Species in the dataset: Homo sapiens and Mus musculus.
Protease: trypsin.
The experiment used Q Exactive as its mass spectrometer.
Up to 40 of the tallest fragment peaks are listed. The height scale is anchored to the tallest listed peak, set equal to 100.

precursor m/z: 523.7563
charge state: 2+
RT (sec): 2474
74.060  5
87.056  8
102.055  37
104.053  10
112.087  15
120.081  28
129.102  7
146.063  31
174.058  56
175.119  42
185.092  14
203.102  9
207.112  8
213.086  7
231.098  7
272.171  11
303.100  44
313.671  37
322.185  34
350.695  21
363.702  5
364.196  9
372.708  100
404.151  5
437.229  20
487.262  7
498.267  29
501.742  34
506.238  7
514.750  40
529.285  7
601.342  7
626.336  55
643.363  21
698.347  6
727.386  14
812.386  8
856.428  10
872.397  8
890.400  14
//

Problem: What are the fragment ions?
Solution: imm T (74.060); imm E (102.055); imm M (104.053); imm R-NH3 (112.087); a1 (146.063); b1 (174.058); y1 (175.119); int PS (185.092); int ET-CO (203.102); int ET-H2O (213.086); int ET (231.098); b2 (303.100); y5-NH3++ (313.671); y5++ (322.185); y6-H2O++ (363.702); y6-NH3++ (364.196); y6++ (372.708); b3 (404.151); y7++ (437.229); precursor-H2O++ (514.750); y4-NH3 (529.285); y5-NH3 (626.336); y5 (643.363); y6-NH3 (727.386); y7-NH3 (856.428); b7 (872.397)

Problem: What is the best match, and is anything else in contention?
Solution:
1. [Acetyl]-METPSQRR, probability 99%

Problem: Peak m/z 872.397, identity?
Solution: Ion: b7. m/z: 872.397. Corresponds to the first 7 residues (METPSQR), charge 1+.